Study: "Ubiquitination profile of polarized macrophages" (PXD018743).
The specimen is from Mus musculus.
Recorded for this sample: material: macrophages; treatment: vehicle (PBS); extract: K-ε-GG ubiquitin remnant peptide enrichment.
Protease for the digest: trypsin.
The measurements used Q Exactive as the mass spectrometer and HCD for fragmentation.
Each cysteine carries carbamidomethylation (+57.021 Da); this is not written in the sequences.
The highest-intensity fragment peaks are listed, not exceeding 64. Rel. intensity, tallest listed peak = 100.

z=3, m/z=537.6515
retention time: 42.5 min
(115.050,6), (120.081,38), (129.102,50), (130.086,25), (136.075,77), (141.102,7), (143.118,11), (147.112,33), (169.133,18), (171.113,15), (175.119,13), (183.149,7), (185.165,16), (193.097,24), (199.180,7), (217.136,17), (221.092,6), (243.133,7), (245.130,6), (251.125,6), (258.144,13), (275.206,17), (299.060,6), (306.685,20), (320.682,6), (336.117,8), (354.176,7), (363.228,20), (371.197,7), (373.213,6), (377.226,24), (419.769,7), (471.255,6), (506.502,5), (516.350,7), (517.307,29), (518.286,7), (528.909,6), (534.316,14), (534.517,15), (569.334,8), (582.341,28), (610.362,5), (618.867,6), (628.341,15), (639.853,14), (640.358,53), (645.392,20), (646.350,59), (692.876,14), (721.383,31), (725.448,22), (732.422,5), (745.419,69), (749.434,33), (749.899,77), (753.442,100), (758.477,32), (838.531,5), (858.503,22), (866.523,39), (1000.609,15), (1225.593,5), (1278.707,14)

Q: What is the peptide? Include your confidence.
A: ICRPLLIVEK(gg)QK
Confidence: firm

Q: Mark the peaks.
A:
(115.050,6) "?", (120.081,38) "?", (129.102,50) "y1-H2O", (130.086,25) "y1-NH3", (136.075,77) "?", (141.102,7) "?", (143.118,11) "?", (147.112,33) "y1", (169.133,18) "?", (171.113,15) "?", (175.119,13) "?", (183.149,7) "?", (185.165,16) "?", (193.097,24) "?", (199.180,7) "?", (217.136,17) "?", (221.092,6) "?", (243.133,7) "?", (245.130,6) "?", (251.125,6) "?", (258.144,13) "y2-NH3", (275.206,17) "?", (299.060,6) "?", (306.685,20) "?", (320.682,6) "b5(2+)", (336.117,8) "?", (354.176,7) "?", (363.228,20) "?", (371.197,7) "?", (373.213,6) "y5(2+)", (377.226,24) "b6(2+)", (419.769,7) "?", (471.255,6) "int(VEK(gg))", (506.502,5) "?", (516.350,7) "?", (517.307,29) "y3", (518.286,7) "?", (528.909,6) "?", (534.316,14) "?", (534.517,15) "?", (569.334,8) "?", (582.341,28) "?", (610.362,5) "?", (618.867,6) "?", (628.341,15) "y4-H2O", (639.853,14) "?", (640.358,53) "b5", (645.392,20) "?", (646.350,59) "y4", (692.876,14) "?", (721.383,31) "?", (725.448,22) "a6", (732.422,5) "?", (745.419,69) "y5", (749.434,33) "y11(2+)", (749.899,77) "?", (753.442,100) "b6", (758.477,32) "?", (838.531,5) "a7", (858.503,22) "y6", (866.523,39) "b7", (1000.609,15) "?", (1225.593,5) "?", (1278.707,14) "?"

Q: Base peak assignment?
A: m/z 753.442, ion b6, the first 6 residues (ICRPLL), charge 1+.

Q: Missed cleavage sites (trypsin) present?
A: Missed sites: 0.